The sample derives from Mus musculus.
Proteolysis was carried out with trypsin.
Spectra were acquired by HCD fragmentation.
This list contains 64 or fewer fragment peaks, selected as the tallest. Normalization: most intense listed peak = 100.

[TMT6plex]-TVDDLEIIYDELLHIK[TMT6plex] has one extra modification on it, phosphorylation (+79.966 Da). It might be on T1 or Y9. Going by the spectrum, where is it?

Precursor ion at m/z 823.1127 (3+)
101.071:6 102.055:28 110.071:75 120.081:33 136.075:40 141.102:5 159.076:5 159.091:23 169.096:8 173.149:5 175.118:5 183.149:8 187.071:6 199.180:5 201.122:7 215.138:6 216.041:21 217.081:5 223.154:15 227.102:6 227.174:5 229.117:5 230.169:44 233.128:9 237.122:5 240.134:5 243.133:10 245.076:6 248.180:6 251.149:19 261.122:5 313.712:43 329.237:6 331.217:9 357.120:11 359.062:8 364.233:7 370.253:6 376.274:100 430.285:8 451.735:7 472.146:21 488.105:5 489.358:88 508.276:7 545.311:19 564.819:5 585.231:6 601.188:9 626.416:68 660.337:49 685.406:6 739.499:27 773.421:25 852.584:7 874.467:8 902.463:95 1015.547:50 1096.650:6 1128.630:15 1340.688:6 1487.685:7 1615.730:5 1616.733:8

[TMT6plex]-TVDDLEIIY[Phospho]DELLHIK[TMT6plex], modified at Y9. Y9, not T1, is consistent with b4 at 660.337, b6 at 902.463 and b7 at 1015.547.

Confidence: fairly confident, 90%
Ion assignments: y1 = 376.27 | b6 = 902.46 | y2 = 489.36 | imm. H = 110.07 | y3 = 626.42 | b7 = 1015.55 | b4 = 660.34 | cleaved tag = 230.17 | y3^2 = 313.71 | imm. Y = 136.08 | imm. E = 102.06 | y4 = 739.50 | b5 = 773.42 | imm. Y(ph) = 216.04 | internal IY[Phospho]D = 472.15 | internal LH = 251.15 | b3 = 545.31 | internal LH-CO = 223.15 | b8 = 1128.63 | internal IY[Phospho] = 357.12 | internal LE = 243.13 | b1 = 331.22 | internal IY[Phospho]DE = 601.19 | internal Y[Phospho]D = 359.06 | b2 = 430.29 | a6 = 874.47 | b11 M+1 = 1616.73 | y5 = 852.58 | internal DL-CO = 201.12 | internal LLH = 364.23 | y7 = 1096.65 | internal DE = 245.08 | internal LE-CO = 215.14 | y4^2 = 370.25 | internal IIY[Phospho]D = 585.23 | internal Y[Phospho]DE = 488.11 | b11 = 1615.73 | internal II = 227.17 | internal II-CO = 199.18 | internal DL = 229.12 | internal DE-CO = 217.08